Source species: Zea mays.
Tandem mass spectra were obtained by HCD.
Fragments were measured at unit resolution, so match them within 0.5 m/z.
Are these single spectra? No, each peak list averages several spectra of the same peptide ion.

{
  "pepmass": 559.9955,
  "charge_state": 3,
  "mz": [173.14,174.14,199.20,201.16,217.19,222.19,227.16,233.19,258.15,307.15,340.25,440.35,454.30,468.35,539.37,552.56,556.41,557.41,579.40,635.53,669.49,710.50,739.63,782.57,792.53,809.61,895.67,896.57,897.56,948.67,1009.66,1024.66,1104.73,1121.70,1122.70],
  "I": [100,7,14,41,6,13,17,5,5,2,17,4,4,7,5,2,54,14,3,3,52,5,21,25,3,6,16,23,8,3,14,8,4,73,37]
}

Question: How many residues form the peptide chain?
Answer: 14 residues.

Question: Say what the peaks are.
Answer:
  222.19 y3²⁺
  556.41 y4
  669.49 y5
  782.57 y6
  895.67 y7
  1024.66 y8
  1121.70 y9
  739.63 y12²⁺
  201.16 b2
  896.57 b8
  1009.66 b9
  552.56 y9-H2O²⁺
  173.14 a2
  897.56 b8+i

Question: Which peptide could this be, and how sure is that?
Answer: SLVEKPELLLLHMR
Confidence in the match: 99%
Competing matches: none found

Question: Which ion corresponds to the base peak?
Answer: m/z: 173.14 | Ion: a2 | Description: the first 2 residues (SL), charge 1+, minus CO

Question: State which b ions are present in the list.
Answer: b2, b8 and b9.